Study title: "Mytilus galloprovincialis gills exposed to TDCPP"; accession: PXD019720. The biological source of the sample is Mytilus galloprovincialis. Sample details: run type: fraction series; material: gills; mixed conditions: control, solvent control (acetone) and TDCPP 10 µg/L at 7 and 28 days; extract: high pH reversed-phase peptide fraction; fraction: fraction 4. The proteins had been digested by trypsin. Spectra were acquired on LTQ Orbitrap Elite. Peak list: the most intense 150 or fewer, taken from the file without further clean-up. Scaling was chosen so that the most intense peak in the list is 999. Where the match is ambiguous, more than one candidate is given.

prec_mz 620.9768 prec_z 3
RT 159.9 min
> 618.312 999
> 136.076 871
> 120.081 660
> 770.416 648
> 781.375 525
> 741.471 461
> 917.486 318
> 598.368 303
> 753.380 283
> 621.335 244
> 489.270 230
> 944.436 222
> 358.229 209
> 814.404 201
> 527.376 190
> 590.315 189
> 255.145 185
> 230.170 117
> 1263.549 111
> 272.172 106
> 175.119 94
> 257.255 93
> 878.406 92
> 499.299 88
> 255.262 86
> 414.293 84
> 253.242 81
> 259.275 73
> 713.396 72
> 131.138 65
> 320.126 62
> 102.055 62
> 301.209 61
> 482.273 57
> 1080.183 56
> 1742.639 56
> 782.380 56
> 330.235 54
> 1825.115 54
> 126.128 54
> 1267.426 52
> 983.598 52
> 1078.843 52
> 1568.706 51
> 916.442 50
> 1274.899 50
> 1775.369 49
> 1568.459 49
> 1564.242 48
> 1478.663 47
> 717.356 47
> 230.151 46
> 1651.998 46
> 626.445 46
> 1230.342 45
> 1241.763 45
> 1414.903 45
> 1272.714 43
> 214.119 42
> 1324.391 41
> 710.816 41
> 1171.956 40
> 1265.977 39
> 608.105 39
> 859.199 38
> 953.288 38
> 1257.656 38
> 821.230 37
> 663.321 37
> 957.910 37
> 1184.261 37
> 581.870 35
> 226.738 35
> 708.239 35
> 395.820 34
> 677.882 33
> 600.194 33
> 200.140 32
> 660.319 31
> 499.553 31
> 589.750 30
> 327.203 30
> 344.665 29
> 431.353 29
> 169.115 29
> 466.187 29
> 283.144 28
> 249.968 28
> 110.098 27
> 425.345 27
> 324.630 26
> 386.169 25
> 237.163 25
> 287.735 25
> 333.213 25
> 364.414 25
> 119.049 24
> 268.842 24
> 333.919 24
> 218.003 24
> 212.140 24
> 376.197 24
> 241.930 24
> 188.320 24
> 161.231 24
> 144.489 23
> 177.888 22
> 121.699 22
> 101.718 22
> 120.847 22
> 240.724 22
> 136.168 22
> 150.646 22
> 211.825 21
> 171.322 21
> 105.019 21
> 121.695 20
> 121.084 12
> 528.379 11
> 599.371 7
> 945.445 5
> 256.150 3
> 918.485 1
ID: (+229.16)-QMEYYFGDVNLPR
Estimated confidence: near certain, 99%
Runners-up: none in contention
Modified residues: a TMT 6/10/11-plex tag on the N-terminus
Calculated monoisotopic mass: 1859.9079 Da
Error: +0.4 ppm
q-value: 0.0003
Taxon: Mytilus galloprovincialis
Residues whose order the peaks leave open: N10-L11
Fragment matches:
y1	175.119
y2	272.172
y4	499.299
y5	598.368
y6	713.396
y7	770.416
y8	917.486
b1	358.229
b2	489.270
b3	618.312
b4	781.375
b5	944.436
b8	1263.549
y2-NH3	255.145
y4-NH3	482.273
a1	330.235
a3	590.315
a4	753.380
a5	916.442
int. VN	214.119
int. FGD	320.126
int. VNL	327.203
int. GDVN	386.169
Imm-E	102.055
Imm-F	120.081
Imm-Y	136.076
whole tag	230.170
tag reporter	126.128
tag reporter	131.138
Imm-F iso1	121.084
y2-NH3 iso1	256.150
y5 iso1	599.371
b4 iso1	782.380
y8 iso1	918.485
b5 iso1	945.445